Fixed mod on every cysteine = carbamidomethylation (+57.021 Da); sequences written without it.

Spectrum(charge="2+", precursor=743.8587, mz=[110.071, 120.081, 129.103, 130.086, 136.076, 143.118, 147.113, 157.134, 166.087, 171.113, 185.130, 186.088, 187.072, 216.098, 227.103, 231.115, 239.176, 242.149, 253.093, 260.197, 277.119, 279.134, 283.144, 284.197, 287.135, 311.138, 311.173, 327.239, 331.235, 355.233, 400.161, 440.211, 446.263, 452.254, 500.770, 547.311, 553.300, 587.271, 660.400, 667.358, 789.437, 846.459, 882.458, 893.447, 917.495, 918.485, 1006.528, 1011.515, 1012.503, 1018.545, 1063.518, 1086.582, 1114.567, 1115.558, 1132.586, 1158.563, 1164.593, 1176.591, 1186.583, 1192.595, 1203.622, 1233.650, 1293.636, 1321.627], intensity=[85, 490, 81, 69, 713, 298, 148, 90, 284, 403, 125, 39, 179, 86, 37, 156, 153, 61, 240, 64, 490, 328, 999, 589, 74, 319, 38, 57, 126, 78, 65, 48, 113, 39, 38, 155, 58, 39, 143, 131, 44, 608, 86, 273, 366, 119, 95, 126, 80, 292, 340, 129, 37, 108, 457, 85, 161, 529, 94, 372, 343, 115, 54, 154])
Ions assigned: y1 +F at 166.087, y9 at 1063.518, y10 +L at 1176.591, b2 +YF at 311.138, b5 +LSR at 667.358, b7 +PE at 893.447, b8 +I at 1006.528, b10 +GE at 1192.595, b11 +E at 1321.627, y2-18 at 277.119, y10-18 at 1158.563, a2 at 283.144, int. IG-28 at 143.118, int. IG at 171.113, int. GE at 187.072, int. PE at 227.103, imm F at 120.081, imm Y at 136.076
First choice: YFLSRPEIGEEF
Estimated confidence: firm, 99%
PTMs: none
Formula: C70H99N15O21
Error: -7.5 ppm
Intensity explained: 48%
Protein: Pyruvate carboxylase (SMACR_05967, A0A8S8ZUM7)
Location: 1006-1017
Neutral mass: 1485.703 Da
Cleavage: one end was not made by the enzyme

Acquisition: The sample derives from Sordaria macrospora. Experimental condition: material: mycelium; medium: Sordaria Westergaard's medium with 50 nM biotin and 40 mg/L arginine; time: 4 days growth; treatment: biotin boost 10 µM, 30 min; extract: biotin affinity purification (Strep-Tactin). Protease used: trypsin. What were the spectra measured on? Q Exactive HF. These are deconvoluted peaks, so an ion of higher charge, the precursor included, can appear at its 1+ m/z.